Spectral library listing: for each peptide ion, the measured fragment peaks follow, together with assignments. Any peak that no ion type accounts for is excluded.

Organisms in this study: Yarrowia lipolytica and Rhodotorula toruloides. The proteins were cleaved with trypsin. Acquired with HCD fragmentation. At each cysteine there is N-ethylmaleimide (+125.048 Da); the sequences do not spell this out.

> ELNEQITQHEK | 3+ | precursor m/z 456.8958
130.086 11 y1-17
147.112 24 y1
215.139 42 a2
225.123 27 b2-18
226.082 11 int. NE-18
244.092 22 int. NE
258.146 11 y2-18
276.155 14 y2
321.664 31 y5(2+)
339.167 27 b3-18
372.151 17 int. NEQ
378.206 21 y6(2+)
413.213 27 y3
433.229 29 y7-18(2+)
433.722 41 y7-17(2+)
442.236 15 y7(2+)
468.209 18 b4-18
497.751 60 y8-18(2+)
506.757 19 y8(2+)
541.274 18 y4
555.265 32 y9-17(2+)
563.778 65 y9(2+)
642.320 100 y5
755.403 42 y6
866.431 14 y7-17
883.459 21 y7
Probability correct: 0.99

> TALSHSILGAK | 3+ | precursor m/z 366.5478
110.070 39 imm. H
129.101 39 y1-18
130.085 26 y1-17
145.096 100 a2
147.112 41 y1
157.133 27 int. AL-28
173.091 25 b2
185.127 9 int. AL
197.102 7 int. SH-28
201.122 14 y2-17
218.149 21 y2
225.097 31 int. SH
275.171 27 y3
312.129 7 int. SHS
320.171 12 int. LSH-18
338.180 8 int. LSH
354.213 15 y7-18(2+)
363.218 74 y7(2+)
388.254 27 y4
397.729 29 y8-18(2+)
406.734 71 y8(2+)
425.213 12 int. LSHS
454.270 13 y9-18(2+)
463.276 30 y9(2+)
489.790 8 y10-18(2+)
498.795 25 y10(2+)
501.339 15 y5
588.371 68 y6
725.431 20 y7
812.460 34 y8
Probability correct: 0.99

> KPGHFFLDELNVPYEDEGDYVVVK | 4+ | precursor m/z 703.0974
120.080 7 imm. F
129.101 7 y1-18
136.075 9 imm. Y
147.112 7 y1
233.128 15 int. PY-28
245.075 8 int. DE
246.180 7 y2
261.123 11 int. PY
345.249 8 y3
390.166 14 int. PYE
444.318 5 y4
505.193 15 int. PYED
536.266 23 b9(2+)
592.808 28 b10(2+)
607.381 8 y5
640.823 8 b11-18(2+)
641.318 9 b11-17(2+)
649.830 100 b11(2+)
690.359 6 b12-18(2+)
697.828 12 y12-18(2+)
699.363 83 b12(2+)
706.832 55 y12(2+)
722.405 6 y6
747.891 11 b13(2+)
779.430 33 y7
829.423 6 b14(2+)
908.470 13 y8
942.480 6 b8
1023.498 31 y9
1071.525 10 b9
1134.525 7 y10-18
1152.540 22 y10
1184.607 9 b10
1298.645 11 b11
1315.608 13 y11
1397.720 14 b12
1412.658 23 y12
Probability correct: 0.99

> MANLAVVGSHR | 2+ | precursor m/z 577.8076
175.089 13 a2
175.118 13 y1
186.087 4 int. AN
200.139 13 int. NL-28
203.084 16 b2
228.133 11 int. NL
299.170 14 int. ANL
317.127 55 b3
370.207 5 int. ANLA
398.241 4 int. NLAV
399.209 6 y3
402.215 20 a4
430.211 12 b4
456.231 50 y4
473.254 5 a5
476.770 8 y9(2+)
484.221 6 b5-17
501.248 13 b5
512.288 4 y10(2+)
555.299 64 y5
569.294 5 parent-17(2+)
583.292 8 b6-17
600.320 8 b6
654.369 75 y6
725.405 100 y7
838.490 31 y8
952.533 22 y9
1023.564 8 y10
Probability correct: 0.99